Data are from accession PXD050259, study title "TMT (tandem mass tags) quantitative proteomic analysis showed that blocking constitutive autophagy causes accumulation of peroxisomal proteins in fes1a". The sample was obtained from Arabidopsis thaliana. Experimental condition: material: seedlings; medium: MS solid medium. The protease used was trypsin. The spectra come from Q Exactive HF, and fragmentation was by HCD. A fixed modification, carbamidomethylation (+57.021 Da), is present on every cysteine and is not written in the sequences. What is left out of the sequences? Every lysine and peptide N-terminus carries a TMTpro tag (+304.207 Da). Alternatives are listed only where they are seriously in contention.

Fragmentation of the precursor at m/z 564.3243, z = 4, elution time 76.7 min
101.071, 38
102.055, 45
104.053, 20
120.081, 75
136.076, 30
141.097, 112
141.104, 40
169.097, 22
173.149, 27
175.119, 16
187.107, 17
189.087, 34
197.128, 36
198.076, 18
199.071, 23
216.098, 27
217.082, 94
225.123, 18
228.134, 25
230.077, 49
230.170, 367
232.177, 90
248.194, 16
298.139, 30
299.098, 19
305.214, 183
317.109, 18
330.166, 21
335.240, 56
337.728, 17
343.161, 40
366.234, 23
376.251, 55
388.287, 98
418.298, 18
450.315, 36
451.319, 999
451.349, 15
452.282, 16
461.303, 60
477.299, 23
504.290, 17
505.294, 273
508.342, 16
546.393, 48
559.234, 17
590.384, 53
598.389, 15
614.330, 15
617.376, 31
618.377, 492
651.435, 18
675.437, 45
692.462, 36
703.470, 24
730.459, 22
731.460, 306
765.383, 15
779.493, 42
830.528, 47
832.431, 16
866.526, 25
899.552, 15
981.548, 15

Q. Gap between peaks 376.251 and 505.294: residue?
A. The difference is 129.043, which corresponds to glutamate (E), residue mass 129.043.

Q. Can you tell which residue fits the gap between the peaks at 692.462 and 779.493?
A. Gap 87.031: serine (S), residue mass 87.032.

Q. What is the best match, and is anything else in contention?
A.
* AELLVSELNDSSQLK: 99%

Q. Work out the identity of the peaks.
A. {"y1": 451.319, "y3": 692.462, "y4": 779.493, "y5": 866.526, "y6": 981.548, "b1": 376.251, "b2": 505.294, "b3": 618.377, "b4": 731.460, "b5": 830.528, "y2-H2O": 546.393, "y3-NH3": 675.437, "b6-H2O": 899.552, "a2": 477.299, "a3": 590.384, "a4": 703.470, "internal VS-H2O": 169.097, "internal VS": 187.107, "internal SE-CO": 189.087, "internal SE-H2O": 199.071, "internal SQ": 216.098, "internal SE": 217.082, "internal LN": 228.134, "internal ND": 230.077, "internal NDS-H2O": 299.098, "internal NDS": 317.109, "internal SEL": 330.166, "internal LND": 343.161, "immonium Q": 101.071, "immonium E": 102.055, "tag ion": 305.214}